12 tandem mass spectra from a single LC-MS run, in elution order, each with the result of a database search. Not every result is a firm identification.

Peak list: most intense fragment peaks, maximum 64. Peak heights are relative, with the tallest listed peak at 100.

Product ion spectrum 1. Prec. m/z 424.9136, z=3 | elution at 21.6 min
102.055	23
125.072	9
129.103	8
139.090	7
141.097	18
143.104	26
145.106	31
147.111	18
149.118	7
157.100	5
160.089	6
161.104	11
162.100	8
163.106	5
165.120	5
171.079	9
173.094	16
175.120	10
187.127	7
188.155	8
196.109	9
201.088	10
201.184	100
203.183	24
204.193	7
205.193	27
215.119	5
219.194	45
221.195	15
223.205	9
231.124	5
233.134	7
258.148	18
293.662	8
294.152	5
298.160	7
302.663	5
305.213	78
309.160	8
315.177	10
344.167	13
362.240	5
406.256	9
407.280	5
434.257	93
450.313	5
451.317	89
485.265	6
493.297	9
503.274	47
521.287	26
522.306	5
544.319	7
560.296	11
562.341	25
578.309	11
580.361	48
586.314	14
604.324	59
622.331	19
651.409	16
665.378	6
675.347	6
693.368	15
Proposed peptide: (ac)-LFRYAEK(itraq8)
Match confidence: 35%
What each peak is: 102.055: imm(E); 302.663: b4-H2O 2+; 305.213: intact tag; 451.317: y1; 562.341: y2-H2O; 580.361: y2; 604.324: b4-H2O; 622.331: b4; 665.378: a5; 693.368: b5

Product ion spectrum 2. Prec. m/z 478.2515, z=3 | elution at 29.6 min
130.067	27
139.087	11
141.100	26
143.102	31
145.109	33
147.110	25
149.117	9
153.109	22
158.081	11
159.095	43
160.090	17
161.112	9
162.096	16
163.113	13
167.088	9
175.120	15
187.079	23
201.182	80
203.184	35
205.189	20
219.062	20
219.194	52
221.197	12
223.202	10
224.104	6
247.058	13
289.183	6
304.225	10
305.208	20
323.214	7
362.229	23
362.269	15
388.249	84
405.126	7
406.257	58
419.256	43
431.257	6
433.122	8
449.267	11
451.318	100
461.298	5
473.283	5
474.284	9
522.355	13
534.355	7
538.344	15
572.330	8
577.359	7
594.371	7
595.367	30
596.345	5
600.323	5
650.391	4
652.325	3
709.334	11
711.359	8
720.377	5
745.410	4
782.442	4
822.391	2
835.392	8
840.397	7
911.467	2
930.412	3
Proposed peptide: (itraq8)-TPC(mmts)GEGSK(itraq8)
Match confidence: 80%
What each peak is: 289.183: y3-H2O 2+; 305.208: intact tag; 406.257: b1; 451.318: y1; 538.344: y2; 577.359: y3-H2O; 595.367: y3; 709.334: b4; 930.412: y6

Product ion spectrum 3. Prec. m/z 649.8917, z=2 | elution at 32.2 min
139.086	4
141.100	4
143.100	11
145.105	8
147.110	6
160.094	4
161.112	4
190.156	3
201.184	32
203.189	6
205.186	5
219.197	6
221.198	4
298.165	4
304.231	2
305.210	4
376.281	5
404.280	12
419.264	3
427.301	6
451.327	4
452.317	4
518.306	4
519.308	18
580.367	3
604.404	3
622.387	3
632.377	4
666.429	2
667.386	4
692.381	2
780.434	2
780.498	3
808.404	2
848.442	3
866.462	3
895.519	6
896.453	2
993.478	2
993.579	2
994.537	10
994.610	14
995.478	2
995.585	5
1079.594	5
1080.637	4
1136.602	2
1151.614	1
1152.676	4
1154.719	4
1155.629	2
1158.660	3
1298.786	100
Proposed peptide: none found

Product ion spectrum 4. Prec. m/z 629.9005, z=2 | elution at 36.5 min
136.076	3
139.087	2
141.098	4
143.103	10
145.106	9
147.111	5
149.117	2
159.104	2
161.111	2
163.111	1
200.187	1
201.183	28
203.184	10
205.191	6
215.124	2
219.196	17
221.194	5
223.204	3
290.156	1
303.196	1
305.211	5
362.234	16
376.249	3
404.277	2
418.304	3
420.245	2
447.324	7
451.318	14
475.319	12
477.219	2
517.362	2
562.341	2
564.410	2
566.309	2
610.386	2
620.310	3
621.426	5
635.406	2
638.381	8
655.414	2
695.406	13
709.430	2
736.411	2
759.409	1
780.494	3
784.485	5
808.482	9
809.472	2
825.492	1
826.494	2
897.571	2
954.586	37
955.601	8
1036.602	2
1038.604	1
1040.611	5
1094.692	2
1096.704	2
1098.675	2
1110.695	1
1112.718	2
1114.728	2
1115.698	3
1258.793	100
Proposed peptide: not identified

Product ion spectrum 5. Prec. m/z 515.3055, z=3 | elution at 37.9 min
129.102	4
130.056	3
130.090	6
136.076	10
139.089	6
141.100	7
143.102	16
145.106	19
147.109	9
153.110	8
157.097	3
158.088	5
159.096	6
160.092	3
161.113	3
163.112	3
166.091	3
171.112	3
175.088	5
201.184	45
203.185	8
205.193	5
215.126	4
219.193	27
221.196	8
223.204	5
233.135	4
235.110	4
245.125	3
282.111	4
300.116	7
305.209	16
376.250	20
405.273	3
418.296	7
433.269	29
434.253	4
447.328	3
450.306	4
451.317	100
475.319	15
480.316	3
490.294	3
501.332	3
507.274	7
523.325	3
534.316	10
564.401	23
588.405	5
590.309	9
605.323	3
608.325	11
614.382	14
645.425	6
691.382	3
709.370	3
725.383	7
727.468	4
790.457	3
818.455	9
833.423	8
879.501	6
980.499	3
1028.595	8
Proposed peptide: (itraq8)-QTPSDFLK(itraq8)
Match confidence: 60%
What each peak is: 300.116: int PSD; 405.273: a1; 433.269: b1; 451.317: y1; 534.316: b2; 564.401: y2; 833.423: b5; 980.499: b6

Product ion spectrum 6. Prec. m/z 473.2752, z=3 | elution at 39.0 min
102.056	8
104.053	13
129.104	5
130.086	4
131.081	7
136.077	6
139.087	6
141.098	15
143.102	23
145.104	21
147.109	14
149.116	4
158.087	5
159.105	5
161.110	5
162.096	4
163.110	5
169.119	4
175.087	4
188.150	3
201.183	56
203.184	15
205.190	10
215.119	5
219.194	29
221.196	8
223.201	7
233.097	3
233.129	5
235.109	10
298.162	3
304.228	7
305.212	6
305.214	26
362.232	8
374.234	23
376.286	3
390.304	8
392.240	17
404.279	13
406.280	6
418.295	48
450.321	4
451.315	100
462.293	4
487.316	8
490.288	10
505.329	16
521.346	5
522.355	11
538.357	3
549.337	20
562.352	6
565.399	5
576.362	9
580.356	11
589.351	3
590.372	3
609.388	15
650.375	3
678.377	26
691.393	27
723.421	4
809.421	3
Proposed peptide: (itraq8)-SLADFEK(itraq8)
Match confidence: 90%
Intensity explained: 26%
Order not fixed by the main ion series: none
What each peak is: 305.212: intact tag; 392.240: b1; 451.315: y1; 487.316: b2-H2O; 505.329: b2; 562.352: y2-H2O; 576.362: b3; 580.356: y2; 691.393: b4

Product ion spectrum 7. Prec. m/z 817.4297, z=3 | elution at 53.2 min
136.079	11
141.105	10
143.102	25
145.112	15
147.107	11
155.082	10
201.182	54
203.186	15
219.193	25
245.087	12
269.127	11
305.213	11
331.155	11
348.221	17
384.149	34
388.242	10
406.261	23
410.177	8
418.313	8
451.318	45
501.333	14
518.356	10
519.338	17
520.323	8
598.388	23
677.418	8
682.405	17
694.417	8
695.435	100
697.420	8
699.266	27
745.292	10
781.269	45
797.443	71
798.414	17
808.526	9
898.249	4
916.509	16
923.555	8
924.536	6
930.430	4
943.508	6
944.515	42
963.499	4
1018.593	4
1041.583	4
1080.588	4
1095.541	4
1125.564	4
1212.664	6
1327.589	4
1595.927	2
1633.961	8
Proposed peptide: (itraq8)-TLYDFPGNDAEDLPFK(itraq8)
Match confidence: 99%
Intensity explained: 55%
Order not fixed by the main ion series: P6-E11
What each peak is: 136.079: imm(Y); 155.082: int PG; 269.127: int PGN; 305.213: intact tag; 348.221: y3 2+; 384.149: int PGND; 406.261: b1; 451.318: y1; 501.333: b2-H2O; 519.338: b2; 598.388: y2; 682.405: b3; 695.435: y3; 797.443: b4; 808.526: y4; 916.509: a5; 923.555: y5; 944.515: b5; 1080.588: b7-H2O

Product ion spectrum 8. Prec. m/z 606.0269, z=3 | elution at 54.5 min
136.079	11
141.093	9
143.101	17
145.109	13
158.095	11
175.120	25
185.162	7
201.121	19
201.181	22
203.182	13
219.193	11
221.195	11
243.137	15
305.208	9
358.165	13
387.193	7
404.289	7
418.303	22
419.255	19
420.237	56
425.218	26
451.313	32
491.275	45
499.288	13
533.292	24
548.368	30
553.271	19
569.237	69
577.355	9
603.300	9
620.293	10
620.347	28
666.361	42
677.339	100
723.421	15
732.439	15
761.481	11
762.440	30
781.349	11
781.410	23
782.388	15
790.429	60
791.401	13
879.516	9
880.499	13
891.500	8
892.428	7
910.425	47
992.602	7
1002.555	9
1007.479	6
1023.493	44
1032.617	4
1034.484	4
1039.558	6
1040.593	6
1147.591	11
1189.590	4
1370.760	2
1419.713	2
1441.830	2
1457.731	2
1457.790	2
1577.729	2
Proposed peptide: no confident match
Seems to contain ions of: (itraq8)-DAEGILEDLQSYR, 3+, precursor 604.98. Ions: 175.120: y1; 491.275: b2; 553.271: y4; 666.361: y5; 677.339: b4; 790.429: b5; 910.425: y7

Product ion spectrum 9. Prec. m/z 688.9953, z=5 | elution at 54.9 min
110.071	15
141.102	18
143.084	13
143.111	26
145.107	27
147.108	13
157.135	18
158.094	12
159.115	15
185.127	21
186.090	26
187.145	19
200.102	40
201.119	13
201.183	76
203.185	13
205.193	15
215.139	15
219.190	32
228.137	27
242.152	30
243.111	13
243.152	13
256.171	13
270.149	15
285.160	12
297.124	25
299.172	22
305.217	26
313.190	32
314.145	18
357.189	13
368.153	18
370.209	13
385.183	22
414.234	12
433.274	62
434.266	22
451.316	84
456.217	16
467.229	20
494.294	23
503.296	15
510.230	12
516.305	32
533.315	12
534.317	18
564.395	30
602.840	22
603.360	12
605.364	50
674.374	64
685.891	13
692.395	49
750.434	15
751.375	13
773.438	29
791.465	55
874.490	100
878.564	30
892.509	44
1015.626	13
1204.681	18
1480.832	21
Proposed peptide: (itraq8)-QTASVTLQAIAAQNAAVQAVNAHSNILK(itraq8)
Match confidence: 90%
Intensity explained: 65%
Order not fixed by the main ion series: L7-A9, I10-A16, V17-A22, S24-I26
What each peak is: 110.071: imm(H); 143.084: int AA; 157.135: int AI-CO; 158.094: int NA-CO; 185.127: int AI; 186.090: int NA; 187.145: int TL-CO; 200.102: int QA; 215.139: int TL; 228.137: int VQ; 242.152: int LQ; 243.111: int QN; 299.172: int AVQ; 313.190: int LQA; 314.145: int AQN; 370.209: int AAVQ; 385.183: int AAQN; 414.234: int TLQA; 433.274: b1; 451.316: y1; 516.305: b2-H2O; 533.315: y12 3+; 534.317: b2; 564.395: y2; 605.364: b3; 674.374: b4-H2O; 692.395: b4; 773.438: b5-H2O; 791.465: b5; 874.490: b6-H2O; 878.564: y5; 892.509: b6; 1015.626: y6; 1204.681: b9; 1480.832: y11-H2O

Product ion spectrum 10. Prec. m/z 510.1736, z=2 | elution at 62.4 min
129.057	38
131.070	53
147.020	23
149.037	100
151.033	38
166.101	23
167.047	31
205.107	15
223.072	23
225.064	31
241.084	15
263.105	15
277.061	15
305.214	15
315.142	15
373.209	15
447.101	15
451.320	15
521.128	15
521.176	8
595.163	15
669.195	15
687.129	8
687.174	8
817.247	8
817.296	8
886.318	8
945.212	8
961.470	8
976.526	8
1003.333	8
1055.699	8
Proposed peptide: none found

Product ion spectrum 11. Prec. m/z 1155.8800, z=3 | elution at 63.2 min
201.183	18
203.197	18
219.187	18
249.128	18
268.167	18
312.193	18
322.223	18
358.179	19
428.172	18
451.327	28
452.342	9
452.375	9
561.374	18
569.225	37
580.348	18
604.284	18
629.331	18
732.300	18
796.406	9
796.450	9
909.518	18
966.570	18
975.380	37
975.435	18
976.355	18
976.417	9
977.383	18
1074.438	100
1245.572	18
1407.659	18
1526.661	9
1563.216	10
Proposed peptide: (itraq8)-C(mmts)DYENVPTTVFTPLEYGAC(mmts)GLSEEK(itraq8)
Match confidence: 90%
Intensity explained: 35%
Order not fixed by the main ion series: C1-Y3, E4-N5, P7-G20, S22-E24
What each peak is: 312.193: int TPL; 451.327: y1; 732.300: b3; 796.450: y4; 909.518: y5; 975.380: b5; 1074.438: b6

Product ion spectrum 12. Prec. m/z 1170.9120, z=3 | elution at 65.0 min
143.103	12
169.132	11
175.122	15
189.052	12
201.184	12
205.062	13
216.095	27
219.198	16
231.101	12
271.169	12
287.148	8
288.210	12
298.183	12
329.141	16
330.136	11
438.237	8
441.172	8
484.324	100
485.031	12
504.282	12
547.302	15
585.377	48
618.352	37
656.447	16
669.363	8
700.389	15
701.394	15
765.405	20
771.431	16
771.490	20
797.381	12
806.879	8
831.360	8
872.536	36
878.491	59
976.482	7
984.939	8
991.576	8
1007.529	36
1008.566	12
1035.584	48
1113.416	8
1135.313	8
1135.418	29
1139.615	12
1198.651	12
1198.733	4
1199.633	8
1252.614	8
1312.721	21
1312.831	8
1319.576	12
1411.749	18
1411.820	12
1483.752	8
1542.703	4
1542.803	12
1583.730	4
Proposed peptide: (itraq8)-NQAFIEMNTEEAANTMVNYYTSVTPVLR
Match confidence: 90%
Intensity explained: 45%
Order not fixed by the main ion series: N1-A3, M7-N8, T9-T15, V17-N18, T21-V23, P25-L27
What each peak is: 175.122: y1; 484.324: y4; 585.377: y5; 618.352: b3; 765.405: b4; 872.536: y8; 878.491: b5; 1007.529: b6; 1035.584: y9; 1198.651: y10; 1252.614: b8; 1411.749: y12; 1542.803: y13

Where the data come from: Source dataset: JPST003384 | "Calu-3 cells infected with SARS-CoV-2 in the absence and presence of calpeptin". organism=Homo sapiens. Sample details: strain: Calu-3; material: cells. Peptides were generated by digestion with trypsin. The instrument used was TripleTOF 5600.